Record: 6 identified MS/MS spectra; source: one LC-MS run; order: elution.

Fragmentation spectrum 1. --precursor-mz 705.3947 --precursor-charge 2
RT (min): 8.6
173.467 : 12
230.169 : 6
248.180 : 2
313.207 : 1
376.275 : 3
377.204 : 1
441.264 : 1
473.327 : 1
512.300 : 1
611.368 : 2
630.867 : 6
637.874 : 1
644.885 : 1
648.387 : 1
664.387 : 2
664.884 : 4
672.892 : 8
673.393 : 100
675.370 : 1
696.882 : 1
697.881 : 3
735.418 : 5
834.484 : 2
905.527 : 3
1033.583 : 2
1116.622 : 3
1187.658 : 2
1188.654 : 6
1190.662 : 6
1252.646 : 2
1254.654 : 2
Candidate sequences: {"[+229.1629]-M[+15.9949]QAVSNASK[+229.1629]": "highly likely, 90%"}
Chemical formula: C53[13C]8H106N14[15N]2O19S
Bonds covered: 6 of 8
Annotated peaks: {"673.393": "p-CH4SO²⁺", "230.169": "cleaved tag", "735.418": "y5", "376.275": "y1", "905.527": "y7", "834.484": "y6", "1033.583": "y8", "611.368": "b4-CH4SO", "512.300": "b3-CH4SO", "648.387": "y4", "675.370": "b4", "696.882": "p-NH3²⁺", "377.204": "b1", "441.264": "b2-CH4SO"}

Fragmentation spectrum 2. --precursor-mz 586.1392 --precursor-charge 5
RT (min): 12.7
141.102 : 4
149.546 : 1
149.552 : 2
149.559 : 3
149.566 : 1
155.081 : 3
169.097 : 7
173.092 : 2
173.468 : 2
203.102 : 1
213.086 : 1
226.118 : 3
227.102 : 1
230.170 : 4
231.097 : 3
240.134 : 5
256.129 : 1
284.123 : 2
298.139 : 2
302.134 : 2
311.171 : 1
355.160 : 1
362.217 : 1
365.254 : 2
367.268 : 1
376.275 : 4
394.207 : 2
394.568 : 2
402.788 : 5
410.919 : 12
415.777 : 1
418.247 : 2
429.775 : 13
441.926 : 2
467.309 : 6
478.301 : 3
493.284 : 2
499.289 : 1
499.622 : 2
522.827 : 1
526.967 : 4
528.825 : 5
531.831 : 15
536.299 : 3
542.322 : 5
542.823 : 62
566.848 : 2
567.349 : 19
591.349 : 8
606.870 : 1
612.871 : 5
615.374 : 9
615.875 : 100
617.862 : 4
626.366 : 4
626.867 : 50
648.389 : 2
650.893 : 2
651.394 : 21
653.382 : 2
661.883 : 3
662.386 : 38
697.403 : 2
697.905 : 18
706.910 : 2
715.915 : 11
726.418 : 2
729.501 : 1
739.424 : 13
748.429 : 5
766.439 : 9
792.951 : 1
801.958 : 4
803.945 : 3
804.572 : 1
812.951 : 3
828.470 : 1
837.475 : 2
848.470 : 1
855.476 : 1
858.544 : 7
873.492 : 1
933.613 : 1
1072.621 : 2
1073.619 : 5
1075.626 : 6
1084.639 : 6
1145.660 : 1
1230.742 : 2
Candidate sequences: {"[+229.1629]-K[+229.1629]AAEPEPAAATEAPAEEAK[+229.1629]K[+229.1629] isolated at M+1": "almost certain, 99%"}
Chemical formula: C118[13C]16H221N27[15N]4O40
Bonds covered: 17 of 19
Annotated peaks: {"615.875": "y7²⁺", "542.823": "b6²⁺", "626.867": "b8²⁺", "662.386": "b9²⁺", "651.394": "y8²⁺", "567.349": "y6²⁺", "697.905": "b10²⁺", "531.831": "y5²⁺", "739.424": "b11-H2O²⁺", "429.775": "b4²⁺", "410.919": "y7³⁺", "715.915": "y9²⁺", "766.439": "y10²⁺", "591.349": "b7²⁺", "169.097": "int(PA)", "858.544": "b4", "1084.639": "b6", "467.309": "y4²⁺", "402.788": "y3²⁺", "240.134": "int(PAA)", "748.429": "b11²⁺", "141.102": "int(PA-CO)", "617.862": "b8-H2O²⁺", "230.170": "cleaved tag", "801.958": "y11²⁺", "376.275": "y1", "478.301": "b5²⁺", "231.097": "int(TE)", "812.951": "b12²⁺", "803.945": "b12-H2O²⁺", "155.081": "int(AT-H2O)", "653.382": "b9-H2O²⁺", "706.910": "y9-H2O²⁺", "284.123": "int(ATE-H2O)", "173.092": "int(AT)", "837.475": "y12²⁺", "302.134": "int(ATE)", "1230.742": "y7", "298.139": "int(AEP)", "365.254": "b3²⁺", "792.951": "y11-H2O²⁺", "933.613": "y4", "522.827": "y5-H2O²⁺", "213.086": "int(TE-H2O)", "606.870": "y7-H2O²⁺", "227.102": "int(EP)", "729.501": "b3", "804.572": "y3", "855.476": "int(PAEEAK[+229.1629])", "311.171": "int(PAAA)", "203.102": "int(TE-CO)", "828.470": "y12-H2O²⁺", "367.268": "y2²⁺", "848.470": "b13²⁺"}

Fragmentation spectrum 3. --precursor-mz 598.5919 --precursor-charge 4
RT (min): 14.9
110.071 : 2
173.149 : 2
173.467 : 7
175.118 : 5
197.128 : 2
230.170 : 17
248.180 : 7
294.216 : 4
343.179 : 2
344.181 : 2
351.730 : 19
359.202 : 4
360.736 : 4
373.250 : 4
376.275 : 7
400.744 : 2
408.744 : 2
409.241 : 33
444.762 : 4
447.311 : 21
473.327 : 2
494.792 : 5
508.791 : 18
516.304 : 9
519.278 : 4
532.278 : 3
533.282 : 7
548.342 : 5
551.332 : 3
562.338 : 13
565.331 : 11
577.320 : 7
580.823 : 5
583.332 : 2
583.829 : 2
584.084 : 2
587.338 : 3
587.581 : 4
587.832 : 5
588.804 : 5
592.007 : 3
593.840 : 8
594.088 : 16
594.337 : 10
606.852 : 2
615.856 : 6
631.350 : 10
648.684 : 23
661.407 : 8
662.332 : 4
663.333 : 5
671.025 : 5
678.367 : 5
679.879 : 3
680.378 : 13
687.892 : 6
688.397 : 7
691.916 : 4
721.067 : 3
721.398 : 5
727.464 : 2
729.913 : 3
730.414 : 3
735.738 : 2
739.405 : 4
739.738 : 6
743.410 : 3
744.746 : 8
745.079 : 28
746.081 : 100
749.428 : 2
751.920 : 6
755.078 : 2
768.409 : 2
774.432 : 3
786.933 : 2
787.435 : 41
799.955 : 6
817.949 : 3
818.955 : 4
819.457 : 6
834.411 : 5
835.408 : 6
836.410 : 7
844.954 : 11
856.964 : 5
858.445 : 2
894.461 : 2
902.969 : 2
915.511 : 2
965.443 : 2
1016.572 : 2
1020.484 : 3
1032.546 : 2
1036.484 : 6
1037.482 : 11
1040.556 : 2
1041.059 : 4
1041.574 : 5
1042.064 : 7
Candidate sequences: {"[+229.1629]-K[+229.1629]DDAQITEVDRVDAK[+229.1629] isolated at M+1": "almost certain, 99%"}
Chemical formula: C94[13C]12H179N24[15N]3O34
Bonds covered: 13 of 14
Annotated peaks: {"409.241": "b3²⁺", "648.684": "b13³⁺", "447.311": "y2", "351.730": "b2²⁺", "508.791": "b5²⁺", "230.170": "cleaved tag", "594.088": "p-NH3⁴⁺", "680.378": "b8²⁺", "562.338": "y3", "844.954": "y13²⁺", "565.331": "b6²⁺", "631.350": "y9²⁺", "594.337": "p-NH3⁴⁺+i", "516.304": "y7²⁺", "593.840": "p-H2O⁴⁺", "661.407": "y4", "577.320": "b11³⁺", "376.275": "y1", "688.397": "y10²⁺+i", "615.856": "b7²⁺", "687.892": "y10²⁺", "751.920": "y11²⁺", "721.398": "b9-NH3²⁺", "580.823": "y8²⁺", "856.964": "b11-NH3²⁺", "444.762": "b4²⁺", "294.216": "b1²⁺", "730.414": "b9²⁺+i", "743.410": "y11-NH3²⁺", "729.913": "b9²⁺", "915.511": "y6-NH3", "400.744": "y5-NH3²⁺", "606.852": "b7-H2O²⁺", "1016.572": "b5", "344.181": "int(ITE)"}

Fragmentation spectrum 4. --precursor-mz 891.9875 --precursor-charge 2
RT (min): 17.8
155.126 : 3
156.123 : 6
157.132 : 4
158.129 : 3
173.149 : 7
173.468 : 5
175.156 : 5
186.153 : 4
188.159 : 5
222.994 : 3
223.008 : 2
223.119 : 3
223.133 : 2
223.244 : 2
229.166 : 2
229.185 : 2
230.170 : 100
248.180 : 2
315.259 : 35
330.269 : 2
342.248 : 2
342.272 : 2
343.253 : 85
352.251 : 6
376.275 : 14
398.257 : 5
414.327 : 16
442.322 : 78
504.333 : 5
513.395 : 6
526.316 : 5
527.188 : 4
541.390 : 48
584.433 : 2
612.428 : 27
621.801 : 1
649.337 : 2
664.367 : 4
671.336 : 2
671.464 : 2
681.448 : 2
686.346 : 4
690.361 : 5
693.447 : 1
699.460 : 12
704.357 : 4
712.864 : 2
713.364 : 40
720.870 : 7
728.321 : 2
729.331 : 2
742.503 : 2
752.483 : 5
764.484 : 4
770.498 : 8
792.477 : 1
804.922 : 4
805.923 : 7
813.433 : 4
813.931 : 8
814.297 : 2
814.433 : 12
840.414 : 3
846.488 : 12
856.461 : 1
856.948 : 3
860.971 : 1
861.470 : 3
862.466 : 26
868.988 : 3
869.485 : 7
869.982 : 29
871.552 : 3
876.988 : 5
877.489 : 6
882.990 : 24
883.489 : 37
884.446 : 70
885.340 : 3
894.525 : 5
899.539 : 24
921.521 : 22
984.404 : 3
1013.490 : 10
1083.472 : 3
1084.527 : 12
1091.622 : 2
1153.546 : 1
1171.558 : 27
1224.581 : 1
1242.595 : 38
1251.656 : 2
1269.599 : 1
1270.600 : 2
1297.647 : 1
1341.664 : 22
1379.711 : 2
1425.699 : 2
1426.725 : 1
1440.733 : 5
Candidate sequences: {"[+229.1629]-LVVASAEPTC[+57.0215]QK[+229.1629] plus a sodium ion in place of a proton (+21.982 Da), site not determined": "highly likely, 90%"}
Annotated peaks: {"230.170": "cleaved tag", "343.253": "b1", "442.322": "b2", "541.390": "b3", "1242.595": "y9", "883.489": "p-H2O²⁺+i", "315.259": "a1", "1171.558": "y8", "612.428": "b4", "862.466": "y5", "882.990": "p-H2O²⁺", "1341.664": "y10", "921.521": "b7", "414.327": "a2", "376.275": "y1", "699.460": "b5", "1084.527": "y7", "1013.490": "y6", "770.498": "b6", "720.870": "y11²⁺", "513.395": "a3", "1440.733": "y11", "752.483": "b6-H2O", "504.333": "y2", "664.367": "y3", "681.448": "b5-H2O", "671.336": "y10²⁺", "671.464": "a5", "742.503": "a6", "584.433": "a4", "621.801": "y9²⁺", "1224.581": "y9-H2O", "1153.546": "y8-H2O"}

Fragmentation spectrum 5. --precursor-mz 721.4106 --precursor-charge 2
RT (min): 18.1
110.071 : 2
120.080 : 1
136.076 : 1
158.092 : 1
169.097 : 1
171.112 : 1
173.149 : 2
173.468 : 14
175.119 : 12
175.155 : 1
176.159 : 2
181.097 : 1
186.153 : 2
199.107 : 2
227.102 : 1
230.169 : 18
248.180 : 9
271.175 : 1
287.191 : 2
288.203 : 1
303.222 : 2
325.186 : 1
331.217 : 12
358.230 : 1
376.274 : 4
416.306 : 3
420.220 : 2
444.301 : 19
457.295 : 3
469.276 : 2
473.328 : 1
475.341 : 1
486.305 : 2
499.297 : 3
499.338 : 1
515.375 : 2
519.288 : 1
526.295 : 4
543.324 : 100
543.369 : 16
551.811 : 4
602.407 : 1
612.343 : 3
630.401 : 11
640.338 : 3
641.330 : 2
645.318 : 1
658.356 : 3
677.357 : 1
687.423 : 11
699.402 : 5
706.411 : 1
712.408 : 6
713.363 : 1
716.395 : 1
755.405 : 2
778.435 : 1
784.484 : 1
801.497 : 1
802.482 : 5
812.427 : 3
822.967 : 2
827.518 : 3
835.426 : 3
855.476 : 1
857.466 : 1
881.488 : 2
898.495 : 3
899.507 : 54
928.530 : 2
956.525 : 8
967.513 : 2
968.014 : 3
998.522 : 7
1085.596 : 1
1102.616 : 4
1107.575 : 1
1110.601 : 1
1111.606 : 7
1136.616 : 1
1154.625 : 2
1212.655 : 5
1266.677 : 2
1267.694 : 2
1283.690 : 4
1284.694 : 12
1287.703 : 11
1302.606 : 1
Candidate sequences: {"[+229.1629]-TLVSGPN[+0.9840]GPTLR": "almost certain, 99%"}
Chemical formula: C60[13C]4H109N16[15N]O20
Bonds covered: 10 of 11
Annotated peaks: {"543.324": "y5", "899.507": "b7", "444.301": "b2", "230.169": "cleaved tag", "543.369": "b3", "331.217": "b1", "175.119": "y1", "687.423": "b5", "630.401": "b4", "956.525": "b8", "1111.606": "y11", "998.522": "y10", "712.408": "p-H2O²⁺", "526.295": "y5-NH3", "812.427": "y8", "640.338": "y6-H2O", "658.356": "y6", "416.306": "a2", "469.276": "y4-NH3", "303.222": "a1", "1154.625": "b10", "755.405": "y7", "881.488": "b7-H2O", "486.305": "y4", "641.330": "y6-NH3", "515.375": "a3", "928.530": "a8", "199.107": "int(PT)", "158.092": "y1-NH3", "171.112": "int(PT-CO)", "271.175": "y2-NH3", "602.407": "a4", "784.484": "b6", "288.203": "y2", "181.097": "int(PT-H2O)", "1136.616": "b10-H2O"}

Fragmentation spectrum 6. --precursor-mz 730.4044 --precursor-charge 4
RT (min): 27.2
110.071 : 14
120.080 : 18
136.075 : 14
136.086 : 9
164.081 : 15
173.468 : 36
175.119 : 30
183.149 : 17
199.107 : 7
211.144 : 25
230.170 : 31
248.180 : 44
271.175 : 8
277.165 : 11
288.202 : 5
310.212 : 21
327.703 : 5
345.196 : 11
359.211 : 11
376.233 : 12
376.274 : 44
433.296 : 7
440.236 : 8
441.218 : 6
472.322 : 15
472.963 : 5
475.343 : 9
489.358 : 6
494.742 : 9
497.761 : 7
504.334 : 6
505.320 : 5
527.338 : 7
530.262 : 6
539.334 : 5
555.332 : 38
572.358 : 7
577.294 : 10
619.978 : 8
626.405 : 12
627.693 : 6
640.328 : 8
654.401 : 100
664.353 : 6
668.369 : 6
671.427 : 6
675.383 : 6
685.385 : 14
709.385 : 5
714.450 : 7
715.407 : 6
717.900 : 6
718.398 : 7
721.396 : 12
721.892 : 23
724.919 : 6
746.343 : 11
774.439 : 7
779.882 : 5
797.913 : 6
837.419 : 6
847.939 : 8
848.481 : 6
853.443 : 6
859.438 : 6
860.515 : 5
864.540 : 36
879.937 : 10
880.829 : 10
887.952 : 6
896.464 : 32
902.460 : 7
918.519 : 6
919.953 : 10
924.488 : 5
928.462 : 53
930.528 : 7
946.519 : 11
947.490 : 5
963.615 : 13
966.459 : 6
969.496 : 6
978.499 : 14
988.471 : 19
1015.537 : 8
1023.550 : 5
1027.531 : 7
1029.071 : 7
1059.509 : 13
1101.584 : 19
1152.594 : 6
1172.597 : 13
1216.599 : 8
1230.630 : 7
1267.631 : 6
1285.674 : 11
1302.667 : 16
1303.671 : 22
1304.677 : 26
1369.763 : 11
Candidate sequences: {"[+229.1629]-DPLVPLVVPTVNLDHLEM[+15.9949]IHHQR isolated at M+1": "almost certain, 99%"}
Chemical formula: C128[13C]4H214N35[15N]O36S
Bonds covered: 14 of 22
Annotated peaks: {"654.401": "b4", "928.462": "y15²⁺", "555.332": "b3", "864.540": "b6", "896.464": "y15-CH4SO²⁺", "230.170": "cleaved tag", "175.119": "y1", "310.212": "int(PLV)", "110.071": "immonium H", "963.615": "b7", "626.405": "a4", "345.196": "b1", "879.937": "y14²⁺", "577.294": "y4", "919.953": "y15-NH3²⁺", "1216.599": "y9", "847.939": "y14-CH4SO²⁺", "1015.537": "y8-CH4SO", "640.328": "int(PTVNLD)", "440.236": "y3", "902.460": "y7-CH4SO", "1027.531": "y17²⁺", "527.338": "a3", "1267.631": "y10-CH4SO", "966.459": "y7", "1152.594": "y9-CH4SO", "837.419": "y6", "779.882": "y12²⁺"}

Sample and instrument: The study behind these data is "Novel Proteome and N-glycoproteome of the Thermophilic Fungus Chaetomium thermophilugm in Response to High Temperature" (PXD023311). Origin (species): Thermochaetoides thermophila. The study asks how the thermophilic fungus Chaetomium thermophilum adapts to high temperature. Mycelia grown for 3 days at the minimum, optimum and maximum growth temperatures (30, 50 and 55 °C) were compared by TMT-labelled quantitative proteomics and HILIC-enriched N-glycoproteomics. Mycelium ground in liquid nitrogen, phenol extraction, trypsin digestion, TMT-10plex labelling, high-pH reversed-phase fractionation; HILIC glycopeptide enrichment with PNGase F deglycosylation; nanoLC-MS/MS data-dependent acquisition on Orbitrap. Experimental condition: strain: CGMCC 3.17990; material: mycelium; medium: CCM medium; time: 3 days growth; temperature: 30, 50 and 55 °C mixed in one TMT set; fraction: 8. The peptides come from proteins digested with trypsin. The mass spectrometer used was Q Exactive Plus, with HCD as the fragmentation method.